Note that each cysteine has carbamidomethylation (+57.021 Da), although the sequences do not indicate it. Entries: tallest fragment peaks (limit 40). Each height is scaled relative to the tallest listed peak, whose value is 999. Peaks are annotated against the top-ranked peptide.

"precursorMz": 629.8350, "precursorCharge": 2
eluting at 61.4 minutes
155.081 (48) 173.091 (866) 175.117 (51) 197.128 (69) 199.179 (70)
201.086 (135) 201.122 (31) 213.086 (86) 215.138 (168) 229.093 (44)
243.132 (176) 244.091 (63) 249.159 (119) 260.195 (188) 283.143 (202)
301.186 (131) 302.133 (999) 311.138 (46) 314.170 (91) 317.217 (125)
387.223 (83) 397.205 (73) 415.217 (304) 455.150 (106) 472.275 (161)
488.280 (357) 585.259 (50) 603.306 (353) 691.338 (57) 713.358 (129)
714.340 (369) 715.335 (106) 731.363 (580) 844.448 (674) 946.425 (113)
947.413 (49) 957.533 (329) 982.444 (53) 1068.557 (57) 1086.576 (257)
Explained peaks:
260.20	y(2) +LK
317.22	y(3) +G
488.28	y(5) +GN
603.31	y(6) +D
731.36	y(7) +Q
844.45	y(8) +I
957.53	y(9) +L
1086.58	y(10) +E
173.09	b(2) +TA
302.13	b(3) +E
415.22	b(4) +L
713.36	y(7)-H2O
714.34	y(7)-NH3
1068.56	y(10)-H2O
155.08	b(2)-H2O
397.21	b(4)-H2O
982.44	b(10)-NH3
387.22	a(4)
201.09	int(AE)
215.14	int(EL-CO)
229.09	int(GNG)
243.13	int(EL)
244.09	int(QD)
314.17	int(AEL)
ID: TAELIQDGNGLK, probability 99%
PTMs: none | Formula: C53H91N15O20 | Precursor error: -0.8 ppm | Matched intensity: 82% | Measured neutral mass: 1257.655 Da | Order not shown by the fragments: T1-A2, G8-N9, L11-K12

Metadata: Digestion of the proteins employed trypsin. The mass spectrometer used for acquisition was Q Exactive.